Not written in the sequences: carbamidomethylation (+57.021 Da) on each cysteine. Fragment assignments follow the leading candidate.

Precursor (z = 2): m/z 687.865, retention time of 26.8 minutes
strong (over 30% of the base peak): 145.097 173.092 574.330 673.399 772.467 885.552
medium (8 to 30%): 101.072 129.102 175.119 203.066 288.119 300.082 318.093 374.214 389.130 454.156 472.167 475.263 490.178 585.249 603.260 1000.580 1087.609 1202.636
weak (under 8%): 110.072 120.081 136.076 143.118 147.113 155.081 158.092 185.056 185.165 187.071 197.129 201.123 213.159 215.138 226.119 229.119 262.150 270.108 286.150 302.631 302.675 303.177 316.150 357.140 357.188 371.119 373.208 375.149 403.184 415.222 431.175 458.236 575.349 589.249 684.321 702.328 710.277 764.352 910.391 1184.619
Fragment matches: y1 +R (175.119), y3 +GA (303.177), y4 +A (374.214), y5 +T (475.263), y6 +V (574.330), y7 +V (673.399), y8 +V (772.467), y9 +I (885.552), y10 +D (1000.580), y11 +S (1087.609), y12 +D (1202.636), b2 +TA (173.092), b3 +D (288.119), b4 +S (375.149), b5 +D (490.178), b6 +I (603.260), b7 +V (702.328), y1-NH3 (158.092), y3-NH3 (286.150), y4-NH3 (357.188), y5-NH3 (458.236), y12-H2O (1184.619), b2-H2O (155.081), b3-H2O (270.108), b4-H2O (357.140), b5-H2O (472.167), b6-H2O (585.249), b7-H2O (684.321), a2 (145.097), DS-H2O internal (185.056), IV-CO internal (185.165), AD internal (187.071), VT internal (201.123), DS internal (203.066), IV internal (213.159), DI internal (229.119), DSD-H2O internal (300.082), SDI internal (316.150), DSD internal (318.093), ADSD internal (389.130), SDIV internal (415.222), DSDI internal (431.175)
ID: TADSDIVVVTAGAR
Chance of being right: 99%
PTMs: none; Chemical formula: C57H99N17O22; Calculated monoisotopic mass: 1373.7151 Da; Share of listed intensity explained: 87%; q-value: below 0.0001

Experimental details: The sample originates from Echinococcus multilocularis. Sample conditions: material: metacestode vesicle tissue; method: nanoLC C18, Q Exactive, data-dependent label-free. Protein cleavage by trypsin. Fragmentation = HCD.